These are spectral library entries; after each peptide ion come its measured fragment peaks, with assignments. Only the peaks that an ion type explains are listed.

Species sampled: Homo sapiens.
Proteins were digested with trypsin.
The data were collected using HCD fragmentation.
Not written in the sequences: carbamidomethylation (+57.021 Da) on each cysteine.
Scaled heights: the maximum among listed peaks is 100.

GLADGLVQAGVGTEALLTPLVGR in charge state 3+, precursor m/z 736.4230
101.071 6 Imm-Q
102.055 12 Imm-E
143.118 29 a2
157.134 6 int. LA-CO
159.077 6 int. GT
171.113 27 b2
175.119 21 y1
183.149 15 int. PL-CO
185.128 16 int. LA
197.129 9 int. LT-H2O
199.180 8 int. LL-CO
200.103 6 int. QA
201.087 5 int. EA
211.144 18 int. PL
215.139 8 int. LT
227.176 6 int. LL
228.134 14 int. VQ
232.140 12 y2
242.150 15 b3
244.093 6 int. ADG
271.176 16 y5++
286.139 10 int. DGL
310.213 7 int. PLV
314.179 6 y3-NH3
331.209 10 y3
339.167 9 b4-H2O
356.193 7 int. VQAG
357.176 12 b4
396.185 7 b5-H2O
414.197 7 b5
444.295 9 y4
499.290 9 a6
509.271 7 b6-H2O
524.319 10 y5-NH3
527.280 13 b6
541.346 100 y5
626.357 10 b7
642.394 81 y6
754.412 6 b8
755.479 76 y7
868.565 26 y8
882.468 7 b10
939.602 20 y9
981.536 8 b11
1068.642 5 y10
1226.711 8 y12
Estimated confidence: high